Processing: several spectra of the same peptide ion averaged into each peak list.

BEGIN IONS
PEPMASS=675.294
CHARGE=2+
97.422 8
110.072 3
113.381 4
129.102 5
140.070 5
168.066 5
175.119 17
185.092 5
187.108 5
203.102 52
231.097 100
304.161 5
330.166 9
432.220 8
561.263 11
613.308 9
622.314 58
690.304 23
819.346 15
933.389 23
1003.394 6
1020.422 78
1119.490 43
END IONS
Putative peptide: TEVSNEEEQER
Estimated probability: 0.99
Mods: none
Calculated monoisotopic mass: 1348.5743 Da
Share of listed intensity explained: 79%
Source protein: Tryptophan biosynthesis protein TrpCF (trpC, P00909)
Residues: 163-173
Order taken from the database: T1-E2
Fragment annotation:
231.097  b2
1020.422  y8
203.102  a2
1119.490  y9
933.389  y7
690.304  y5
175.119  y1
819.346  y6
561.263  y4
330.166  b3
432.220  y3
1003.394  y8-17
187.108  internal-VS
304.161  y2

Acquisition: Derived from Escherichia coli. Peptide fragmentation: HCD.